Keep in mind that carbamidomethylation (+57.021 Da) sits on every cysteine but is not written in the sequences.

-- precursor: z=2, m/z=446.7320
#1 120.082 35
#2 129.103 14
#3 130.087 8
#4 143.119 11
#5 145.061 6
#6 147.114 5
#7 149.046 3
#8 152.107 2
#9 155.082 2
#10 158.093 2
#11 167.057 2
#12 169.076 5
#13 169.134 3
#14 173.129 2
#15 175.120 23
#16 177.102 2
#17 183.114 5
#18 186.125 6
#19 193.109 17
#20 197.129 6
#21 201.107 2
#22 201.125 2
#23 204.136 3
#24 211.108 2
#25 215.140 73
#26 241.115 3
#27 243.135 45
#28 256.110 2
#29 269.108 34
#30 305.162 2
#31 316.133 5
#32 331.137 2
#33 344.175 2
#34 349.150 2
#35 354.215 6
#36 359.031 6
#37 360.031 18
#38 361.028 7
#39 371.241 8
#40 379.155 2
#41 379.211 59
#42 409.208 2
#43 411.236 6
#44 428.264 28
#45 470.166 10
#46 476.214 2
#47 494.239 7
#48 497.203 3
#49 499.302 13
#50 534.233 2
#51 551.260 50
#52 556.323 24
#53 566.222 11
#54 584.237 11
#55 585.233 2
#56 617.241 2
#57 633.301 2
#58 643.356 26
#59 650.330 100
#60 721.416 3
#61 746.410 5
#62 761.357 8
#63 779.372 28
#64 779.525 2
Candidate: LEVGDGFR
How sure: 0.99
Elemental formula: C39H61N11O13
Monoisotopic mass: 891.4450 Da
Precursor mass error: +4.9 ppm
Bond coverage: 6 of 7
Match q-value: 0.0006
Identified fragments:
#1 120.082 35 = imm. F
#2 129.103 14 = ?
#3 130.087 8 = ?
#4 143.119 11 = ?
#5 145.061 6 = ?
#6 147.114 5 = ?
#7 149.046 3 = ?
#8 152.107 2 = ?
#9 155.082 2 = ?
#10 158.093 2 = y1-NH3+
#11 167.057 2 = ?
#12 169.076 5 = ?
#13 169.134 3 = ?
#14 173.129 2 = ?
#15 175.120 23 = y1+
#16 177.102 2 = ?
#17 183.114 5 = ?
#18 186.125 6 = ?
#19 193.109 17 = ?
#20 197.129 6 = ?
#21 201.107 2 = ?
#22 201.125 2 = ?
#23 204.136 3 = ?
#24 211.108 2 = ?
#25 215.140 73 = a2+
#26 241.115 3 = ?
#27 243.135 45 = b2+
#28 256.110 2 = ?
#29 269.108 34 = ?
#30 305.162 2 = y2-NH3+
#31 316.133 5 = ?
#32 331.137 2 = ?
#33 344.175 2 = ?
#34 349.150 2 = ?
#35 354.215 6 = ?
#36 359.031 6 = ?
#37 360.031 18 = ?
#38 361.028 7 = ?
#39 371.241 8 = ?
#40 379.155 2 = ?
#41 379.211 59 = y3+
#42 409.208 2 = ?
#43 411.236 6 = ?
#44 428.264 28 = ?
#45 470.166 10 = ?
#46 476.214 2 = ?
#47 494.239 7 = y4+
#48 497.203 3 = ?
#49 499.302 13 = ?
#50 534.233 2 = y5-NH3+
#51 551.260 50 = y5+
#52 556.323 24 = ?
#53 566.222 11 = ?
#54 584.237 11 = ?
#55 585.233 2 = ?
#56 617.241 2 = ?
#57 633.301 2 = y6-NH3+
#58 643.356 26 = ?
#59 650.330 100 = y6+
#60 721.416 3 = ?
#61 746.410 5 = ?
#62 761.357 8 = y7-H2O+
#63 779.372 28 = y7+
#64 779.525 2 = ?

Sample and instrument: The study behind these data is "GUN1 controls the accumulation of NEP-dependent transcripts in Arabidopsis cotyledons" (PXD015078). The sample was prepared from Arabidopsis thaliana. The sample: strain: Col-0; genotype: wild type; material: seedlings (cotyledons); treatment: lincomycin; time: 6 days after sowing; extract: soluble protein fraction. Protease used: trypsin. Run on Q Exactive.